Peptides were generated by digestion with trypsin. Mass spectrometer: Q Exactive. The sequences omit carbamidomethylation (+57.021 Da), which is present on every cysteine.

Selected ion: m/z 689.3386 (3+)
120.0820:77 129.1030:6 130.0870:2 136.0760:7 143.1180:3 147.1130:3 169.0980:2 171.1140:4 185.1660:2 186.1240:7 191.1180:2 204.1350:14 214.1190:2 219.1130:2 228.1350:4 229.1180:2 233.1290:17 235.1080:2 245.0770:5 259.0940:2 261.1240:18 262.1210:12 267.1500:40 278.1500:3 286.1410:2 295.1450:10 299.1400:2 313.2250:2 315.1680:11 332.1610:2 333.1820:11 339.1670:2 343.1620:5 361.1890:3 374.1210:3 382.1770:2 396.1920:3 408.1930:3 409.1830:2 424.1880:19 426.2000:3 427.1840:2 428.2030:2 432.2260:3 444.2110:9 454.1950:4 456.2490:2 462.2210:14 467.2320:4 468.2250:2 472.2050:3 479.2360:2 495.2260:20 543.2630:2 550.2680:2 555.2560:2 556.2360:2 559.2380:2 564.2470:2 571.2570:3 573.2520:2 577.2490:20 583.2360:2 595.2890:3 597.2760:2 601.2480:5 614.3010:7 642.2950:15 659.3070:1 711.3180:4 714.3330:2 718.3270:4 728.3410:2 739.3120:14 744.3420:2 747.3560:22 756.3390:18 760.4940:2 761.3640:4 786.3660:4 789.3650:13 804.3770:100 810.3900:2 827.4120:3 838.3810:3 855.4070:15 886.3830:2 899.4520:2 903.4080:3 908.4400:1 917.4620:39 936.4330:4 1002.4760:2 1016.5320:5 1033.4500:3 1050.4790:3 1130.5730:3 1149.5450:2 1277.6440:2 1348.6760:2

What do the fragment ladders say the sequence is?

Taking the precursor at m/z 689.3386 with its charge of 3+, we get a neutral mass of 2064.994 Da.

For the y series, read from the C-terminus and start from water plus a proton (19.018):
y1 147.1130: +128.0952 = K
y2 204.1350: +57.0220 = G
y3 333.1820: +129.0470 = E
y4 462.2210: +129.0390 = E
y5 577.2490: +115.0280 = D
y7 747.3560: +170.1070 = possibly A + V, or G + L/I (order not shown)
y8 804.3770: +57.0210 = G
y9 917.4620: +113.0850 = L/I
y10 1016.5320: +99.0700 = V
y11 1130.5730: +114.0410 = N
y12 1277.6440: +147.0710 = F
y13 1348.6760: +71.0320 = A
Intact peptide (MH+) less the final y ion: 717.33 = an unresolved gap

b series, N-terminal residue first, counted from a proton (1.007):
b2 295.1450: +294.1377 = maybe F + F
b 718.3270: +423.1820 = an unresolved gap
b 789.3650: +71.0380 = A
b 936.4330: +147.0680 = F
b 1050.4790: +114.0460 = N
b 1149.5450: +99.0660 = V

The steps fix (294.1377 Da)(423.1820 Da)AFNVLG(170.1070 Da)DEEGK, where a mass stands for residues that they leave open. Read L as L or I.

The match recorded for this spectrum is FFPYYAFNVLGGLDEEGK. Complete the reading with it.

FF accounts for the 294.1377 gap (calc. 294.137).
PYY accounts for the 423.1820 gap (calc. 423.179).
GL accounts for the 170.1070 gap (calc. 170.106).
The whole peptide comes to 2064.983 Da, against 2064.994 measured.

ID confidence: very strong, 99%
Assignments:
| m/z | ion |
|---|---|
| 804.3770 | y8 |
| 120.0820 | immonium F |
| 267.1500 | a2 |
| 917.4620 | y9 |
| 747.3560 | y7 |
| 495.2260 | int PYYA |
| 577.2490 | y5 |
| 424.1880 | int PYY |
| 261.1240 | int PY |
| 756.3390 | int PYYAFN |
| 233.1290 | int PY-CO |
| 642.2950 | int PYYAF |
| 204.1350 | y2 |
| 462.2210 | y4 |
| 789.3650 | b6 |
| 262.1210 | int FN |
| 315.1680 | y3-H2O |
| 333.1820 | y3 |
| 295.1450 | b2 |
| 444.2110 | y4-H2O |
| 186.1240 | y2-H2O |
| 136.0760 | immonium Y |
| 129.1030 | y1-H2O |
| 343.1620 | int GGLD |
| 245.0770 | int DE |
| 1016.5320 | y10 |
| 228.1350 | int LGG |
| 936.4330 | b7 |
| 786.3660 | y8-H2O |
| 718.3270 | b5 |
| 171.1140 | int LG |
| 761.3640 | a6 |
| 1050.4790 | b8 |
| 1033.4500 | b8-NH3 |
| 374.1210 | int DEE |
| 1130.5730 | y11 |
| 147.1130 | y1 |
| 432.2260 | int AFNV |
| 143.1180 | int LG-CO |
| 408.1930 | int FPY |
| 571.2570 | int FPYY |
| 361.1890 | int FNV |
| 214.1190 | int NV |
| 235.1080 | int YA |
| 286.1410 | int GLD |
| 229.1180 | int LD |
| 899.4520 | y9-H2O |
| 1149.5450 | b9 |
| 130.0870 | y1-NH3 |
| 219.1130 | int AF |
| 382.1770 | int YAF |
| 1277.6440 | y12 |
| 559.2380 | y5-H2O |
| 1348.6760 | y13 |
| 191.1180 | int AF-CO |
| 259.0940 | int EE |
| 908.4400 | a7 |